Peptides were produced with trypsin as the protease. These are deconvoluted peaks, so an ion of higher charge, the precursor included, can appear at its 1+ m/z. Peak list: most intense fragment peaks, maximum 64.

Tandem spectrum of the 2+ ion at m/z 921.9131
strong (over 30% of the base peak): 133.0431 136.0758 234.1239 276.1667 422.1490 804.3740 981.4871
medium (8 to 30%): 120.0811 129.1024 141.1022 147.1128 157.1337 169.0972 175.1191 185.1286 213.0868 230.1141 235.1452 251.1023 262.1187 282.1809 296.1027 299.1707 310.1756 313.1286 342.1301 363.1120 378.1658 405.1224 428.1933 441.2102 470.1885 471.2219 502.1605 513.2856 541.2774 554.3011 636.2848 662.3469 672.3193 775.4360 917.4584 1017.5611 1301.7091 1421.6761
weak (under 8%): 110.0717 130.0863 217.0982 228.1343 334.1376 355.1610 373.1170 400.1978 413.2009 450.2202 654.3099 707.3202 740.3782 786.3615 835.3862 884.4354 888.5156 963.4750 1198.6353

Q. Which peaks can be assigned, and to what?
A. 147.1128 [y1 +K], 310.1756 [y2 +Y], 554.3011 [y4 +LM], 740.3782 [y5 +W], 884.4354 [y7 +GS], 981.4871 [y8 +P], 1421.6761 [y12], 262.1187 [b2 +NF], 422.1490 [b3 +C[Carbamidomethyl]], 129.1024 [y1-H2O], 130.0863 [y1-NH3], 963.4750 [y8-H2O], 405.1224 [b3-NH3], 234.1239 [a2], 342.1301 [internal-PDE], 373.1170 [internal-C[Carbamidomethyl]PD], 428.1933 [internal-PGSW], 502.1605 [internal-C[Carbamidomethyl]PDE], 541.2774 [internal-PGSWL], 672.3193 [internal-PGSWLM], 120.0811 [immonium F], 133.0431 [immonium C(cam)], 136.0758 [immonium Y]

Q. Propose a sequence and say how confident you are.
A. NFC[Carbamidomethyl]PDEVPGSWLMYK 0.99

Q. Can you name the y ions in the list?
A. y1, y2, y4, y5, y7, y8 and y12.

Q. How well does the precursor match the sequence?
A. We calculate m/z 921.9131, so the error is 0.0 ppm.

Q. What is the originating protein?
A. SFRICE_007767 (SFRICE_007767, A0A2H1WHZ0, Spodoptera frugiperda), residues 235 to 249; number of other genes with the same peptide: 1.

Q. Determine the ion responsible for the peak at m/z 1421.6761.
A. Ion: y12. m/z: 1421.6761. Corresponds to the last 12 residues (PDEVPGSWLMYK), charge 1+.